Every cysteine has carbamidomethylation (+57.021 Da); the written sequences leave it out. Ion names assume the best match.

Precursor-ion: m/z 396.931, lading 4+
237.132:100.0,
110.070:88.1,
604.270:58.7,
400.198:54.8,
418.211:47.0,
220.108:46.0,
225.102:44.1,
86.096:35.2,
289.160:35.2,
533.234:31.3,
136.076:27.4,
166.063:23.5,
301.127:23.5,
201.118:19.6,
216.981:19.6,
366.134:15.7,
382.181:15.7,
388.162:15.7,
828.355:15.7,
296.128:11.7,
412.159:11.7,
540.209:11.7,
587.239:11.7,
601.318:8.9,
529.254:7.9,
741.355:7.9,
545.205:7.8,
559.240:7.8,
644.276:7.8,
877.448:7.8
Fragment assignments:
237.132	b2
110.070	imm H
604.270	y5
400.198	b3
418.211	y3
86.096	imm L/I
289.160	y2
533.234	y4
136.076	imm Y
301.127	internal-HY
382.181	b3-H2O
828.355	y7
587.239	y5-NH3
644.276	b5
Best candidate: VHYEDISHADENR
Reliability: 0.99
PTMs: none | Molecular formula: C66H97N21O25 | Theoretical neutral mass: 1583.6964 Da | Intensity explained: 67% | Species: Bacillus subtilis | Precursor neutral mass: 1583.695 Da

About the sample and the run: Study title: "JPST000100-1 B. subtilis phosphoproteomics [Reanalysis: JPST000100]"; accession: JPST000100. The sample was prepared from Bacillus subtilis. Experimental condition: extract: phosphopeptide enrichment. The proteins had been digested by trypsin. MS instrument: TripleTOF 5600.